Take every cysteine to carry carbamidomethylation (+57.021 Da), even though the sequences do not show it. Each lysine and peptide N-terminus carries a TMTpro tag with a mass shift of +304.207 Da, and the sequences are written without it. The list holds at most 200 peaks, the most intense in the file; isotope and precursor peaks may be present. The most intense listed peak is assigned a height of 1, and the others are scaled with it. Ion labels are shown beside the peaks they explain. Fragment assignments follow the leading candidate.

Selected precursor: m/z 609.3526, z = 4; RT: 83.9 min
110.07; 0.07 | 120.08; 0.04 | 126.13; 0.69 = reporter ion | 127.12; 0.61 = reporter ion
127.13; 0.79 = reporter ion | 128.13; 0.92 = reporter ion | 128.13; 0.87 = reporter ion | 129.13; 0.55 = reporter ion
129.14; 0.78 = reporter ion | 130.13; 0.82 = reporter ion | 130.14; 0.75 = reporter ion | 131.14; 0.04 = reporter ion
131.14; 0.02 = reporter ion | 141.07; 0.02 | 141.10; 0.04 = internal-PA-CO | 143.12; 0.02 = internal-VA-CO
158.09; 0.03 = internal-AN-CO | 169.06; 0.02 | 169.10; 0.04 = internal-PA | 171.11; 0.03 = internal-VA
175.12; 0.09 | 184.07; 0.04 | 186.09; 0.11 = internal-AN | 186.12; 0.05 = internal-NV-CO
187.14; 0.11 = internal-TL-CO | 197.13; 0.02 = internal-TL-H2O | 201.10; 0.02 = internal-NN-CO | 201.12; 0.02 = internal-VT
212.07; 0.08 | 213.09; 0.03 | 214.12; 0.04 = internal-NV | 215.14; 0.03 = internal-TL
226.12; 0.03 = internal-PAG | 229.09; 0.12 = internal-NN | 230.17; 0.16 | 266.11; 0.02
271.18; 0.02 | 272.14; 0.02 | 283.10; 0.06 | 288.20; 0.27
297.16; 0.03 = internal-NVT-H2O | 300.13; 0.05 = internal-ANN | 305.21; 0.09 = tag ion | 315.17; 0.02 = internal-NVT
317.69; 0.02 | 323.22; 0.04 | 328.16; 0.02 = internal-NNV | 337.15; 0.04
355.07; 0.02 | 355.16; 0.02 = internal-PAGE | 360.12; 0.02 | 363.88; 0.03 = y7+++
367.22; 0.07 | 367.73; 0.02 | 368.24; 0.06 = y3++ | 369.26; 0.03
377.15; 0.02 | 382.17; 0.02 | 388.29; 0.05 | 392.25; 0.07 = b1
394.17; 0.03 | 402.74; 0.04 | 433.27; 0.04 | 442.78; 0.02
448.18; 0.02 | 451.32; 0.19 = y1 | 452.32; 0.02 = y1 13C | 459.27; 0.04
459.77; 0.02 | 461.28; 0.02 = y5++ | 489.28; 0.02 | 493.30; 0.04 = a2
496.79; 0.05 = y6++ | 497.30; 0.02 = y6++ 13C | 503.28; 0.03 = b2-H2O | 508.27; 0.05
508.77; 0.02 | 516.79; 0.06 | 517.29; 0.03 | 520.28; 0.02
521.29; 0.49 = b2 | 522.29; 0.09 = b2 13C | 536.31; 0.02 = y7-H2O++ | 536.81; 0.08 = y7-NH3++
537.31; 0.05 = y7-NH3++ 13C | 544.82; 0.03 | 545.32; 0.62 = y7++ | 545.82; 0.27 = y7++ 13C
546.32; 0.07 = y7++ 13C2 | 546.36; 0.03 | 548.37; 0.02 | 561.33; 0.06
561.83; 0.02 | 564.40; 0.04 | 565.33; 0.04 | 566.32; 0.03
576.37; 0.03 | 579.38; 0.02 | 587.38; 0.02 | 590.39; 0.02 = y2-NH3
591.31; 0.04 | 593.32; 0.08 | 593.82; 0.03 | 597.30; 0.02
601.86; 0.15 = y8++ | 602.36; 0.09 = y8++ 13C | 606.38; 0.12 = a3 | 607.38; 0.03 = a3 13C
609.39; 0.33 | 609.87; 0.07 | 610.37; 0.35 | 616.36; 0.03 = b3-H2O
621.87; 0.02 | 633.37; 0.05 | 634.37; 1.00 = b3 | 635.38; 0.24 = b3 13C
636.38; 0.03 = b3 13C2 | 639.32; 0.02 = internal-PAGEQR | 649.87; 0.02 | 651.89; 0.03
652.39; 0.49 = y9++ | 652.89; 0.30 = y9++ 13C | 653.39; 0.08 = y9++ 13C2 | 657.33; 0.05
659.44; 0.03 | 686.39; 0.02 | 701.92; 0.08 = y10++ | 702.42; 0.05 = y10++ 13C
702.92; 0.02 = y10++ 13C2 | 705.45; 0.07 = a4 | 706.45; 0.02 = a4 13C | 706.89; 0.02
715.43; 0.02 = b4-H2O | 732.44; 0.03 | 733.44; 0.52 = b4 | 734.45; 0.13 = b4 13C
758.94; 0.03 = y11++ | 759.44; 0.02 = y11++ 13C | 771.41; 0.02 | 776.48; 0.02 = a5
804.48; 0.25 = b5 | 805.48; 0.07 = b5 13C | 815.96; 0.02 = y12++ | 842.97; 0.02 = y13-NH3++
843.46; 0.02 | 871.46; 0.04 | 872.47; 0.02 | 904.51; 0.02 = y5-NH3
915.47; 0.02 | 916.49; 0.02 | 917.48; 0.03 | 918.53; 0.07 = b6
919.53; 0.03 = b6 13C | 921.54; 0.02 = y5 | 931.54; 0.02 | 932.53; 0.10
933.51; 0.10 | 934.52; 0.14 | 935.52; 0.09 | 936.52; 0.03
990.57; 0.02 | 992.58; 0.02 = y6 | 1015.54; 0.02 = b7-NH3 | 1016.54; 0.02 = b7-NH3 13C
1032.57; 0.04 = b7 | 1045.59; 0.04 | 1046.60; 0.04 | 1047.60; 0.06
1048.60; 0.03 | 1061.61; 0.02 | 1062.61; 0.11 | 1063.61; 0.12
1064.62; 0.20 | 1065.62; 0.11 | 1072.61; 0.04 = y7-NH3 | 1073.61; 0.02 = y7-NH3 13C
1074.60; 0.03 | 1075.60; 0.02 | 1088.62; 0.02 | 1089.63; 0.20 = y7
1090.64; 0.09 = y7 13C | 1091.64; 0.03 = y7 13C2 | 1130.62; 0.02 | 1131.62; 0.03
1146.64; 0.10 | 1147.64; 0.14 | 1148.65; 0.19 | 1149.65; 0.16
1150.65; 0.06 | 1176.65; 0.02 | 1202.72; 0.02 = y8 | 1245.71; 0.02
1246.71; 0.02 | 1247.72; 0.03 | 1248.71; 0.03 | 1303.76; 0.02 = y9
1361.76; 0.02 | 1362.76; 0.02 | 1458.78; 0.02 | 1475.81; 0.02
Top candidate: SELVANNVTLPAGEQRK
Reliability: 99%
Mods: only the fixed ones | Precursor mass error: -1.0 ppm | Bonds covered: 14 of 16 | Protein match: Lamina-associated polypeptide 2, isoform alpha (TMPO, P42166) | Location: 18-34 | Taxon: Homo sapiens | Residues whose order the peaks leave open: G13-E14, Q15-R16

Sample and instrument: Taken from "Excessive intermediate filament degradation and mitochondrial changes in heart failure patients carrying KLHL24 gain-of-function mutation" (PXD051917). Source species: Homo sapiens. Cleavage enzyme: trypsin. Peptides were fragmented with HCD and the spectra were recorded on Orbitrap Exploris 480.